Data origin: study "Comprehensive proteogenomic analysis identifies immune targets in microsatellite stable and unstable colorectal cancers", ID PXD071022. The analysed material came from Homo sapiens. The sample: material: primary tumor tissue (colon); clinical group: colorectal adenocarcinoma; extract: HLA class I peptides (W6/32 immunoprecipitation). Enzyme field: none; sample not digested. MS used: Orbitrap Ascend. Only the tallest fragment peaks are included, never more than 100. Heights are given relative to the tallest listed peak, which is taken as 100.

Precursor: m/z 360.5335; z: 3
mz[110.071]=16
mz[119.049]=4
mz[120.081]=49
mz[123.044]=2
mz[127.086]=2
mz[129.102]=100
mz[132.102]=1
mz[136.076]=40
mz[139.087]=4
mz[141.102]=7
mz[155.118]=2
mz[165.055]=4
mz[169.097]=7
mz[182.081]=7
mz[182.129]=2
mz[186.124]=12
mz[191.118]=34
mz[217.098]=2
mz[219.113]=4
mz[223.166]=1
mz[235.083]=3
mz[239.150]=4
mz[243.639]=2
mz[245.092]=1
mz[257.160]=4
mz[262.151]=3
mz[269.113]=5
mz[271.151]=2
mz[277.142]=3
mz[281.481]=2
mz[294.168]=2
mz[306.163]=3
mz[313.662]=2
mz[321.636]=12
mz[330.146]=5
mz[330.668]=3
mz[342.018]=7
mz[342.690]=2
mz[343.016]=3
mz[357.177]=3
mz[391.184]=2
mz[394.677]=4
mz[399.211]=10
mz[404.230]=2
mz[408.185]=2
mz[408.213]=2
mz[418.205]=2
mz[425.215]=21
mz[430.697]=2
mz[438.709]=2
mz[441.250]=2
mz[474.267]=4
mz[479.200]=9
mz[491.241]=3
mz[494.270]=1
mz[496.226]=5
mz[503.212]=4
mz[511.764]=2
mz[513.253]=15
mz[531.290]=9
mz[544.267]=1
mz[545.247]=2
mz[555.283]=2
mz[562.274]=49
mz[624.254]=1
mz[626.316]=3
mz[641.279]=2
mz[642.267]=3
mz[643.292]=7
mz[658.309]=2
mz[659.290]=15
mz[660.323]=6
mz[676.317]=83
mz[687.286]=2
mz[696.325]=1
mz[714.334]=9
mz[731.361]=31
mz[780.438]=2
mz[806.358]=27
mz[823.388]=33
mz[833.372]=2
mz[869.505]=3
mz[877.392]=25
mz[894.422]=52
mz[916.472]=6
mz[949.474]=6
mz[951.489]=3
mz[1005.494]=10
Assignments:
mz,ion
132.102,y1
474.267,y4
531.290,y5
660.323,y6
330.668,y6++
823.388,y7
951.489,y8
129.102,b2++
806.358,y7-NH3
271.151,internal-GGR
136.076,Y immonium
Peptide matches:
#1 KKYEGGREL, probability 99%
Monoisotopic mass: 1078.5771 Da; Mass error: +1.4 ppm; Matched intensity: 26%; Cleavages seen: 6 of 8; Source protein: Protein disulfide-isomerase A3 (PDIA3, P30101); Location: 465-473; Species: Homo sapiens
Probable co-eluting peptide: GKAFNHRSY, 3+, precursor 360.52. Ions: y1 182.081, b2 186.124, b3 257.160, y2 269.113, b4 404.230, y3 425.215, y4 562.274, y5 676.317, y7 894.422